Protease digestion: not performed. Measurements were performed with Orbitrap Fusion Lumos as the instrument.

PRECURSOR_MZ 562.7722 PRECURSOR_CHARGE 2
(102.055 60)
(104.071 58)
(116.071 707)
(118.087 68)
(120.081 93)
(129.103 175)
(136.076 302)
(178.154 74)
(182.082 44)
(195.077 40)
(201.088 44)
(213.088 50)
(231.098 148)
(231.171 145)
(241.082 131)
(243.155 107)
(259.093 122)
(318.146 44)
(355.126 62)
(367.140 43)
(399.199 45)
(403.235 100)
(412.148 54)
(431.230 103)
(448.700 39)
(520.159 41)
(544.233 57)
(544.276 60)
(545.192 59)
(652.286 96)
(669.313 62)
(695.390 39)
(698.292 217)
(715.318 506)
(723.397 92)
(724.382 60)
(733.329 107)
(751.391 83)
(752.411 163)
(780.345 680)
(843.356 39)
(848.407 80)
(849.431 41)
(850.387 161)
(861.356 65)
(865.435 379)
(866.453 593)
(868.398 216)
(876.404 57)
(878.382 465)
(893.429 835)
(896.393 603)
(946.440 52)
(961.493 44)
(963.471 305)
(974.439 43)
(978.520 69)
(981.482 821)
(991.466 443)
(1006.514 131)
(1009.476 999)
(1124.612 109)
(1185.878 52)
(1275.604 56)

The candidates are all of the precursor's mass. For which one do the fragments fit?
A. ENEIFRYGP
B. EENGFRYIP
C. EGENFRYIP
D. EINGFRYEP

Answer: B
Per candidate, the matched b and y ions number 3 for A, 9 for B, 6 for C and 2 for D.

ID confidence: 99%
Fragment annotation: 102.055 a1; 116.071 y1; 120.081 immonium F; 136.076 immonium Y; 231.098 a2; 241.082 b2-H2O; 259.093 b2; 355.126 b3-H2O; 412.148 b4-H2O; 448.700 b7++; 695.390 y5; 715.318 b6-H2O; 733.329 b6; 752.411 y6; 849.431 y7-NH3; 866.453 y7; 868.398 a7; 878.382 b7-H2O; 896.393 b7; 981.482 a8; 991.466 b8-H2O; 1009.476 b8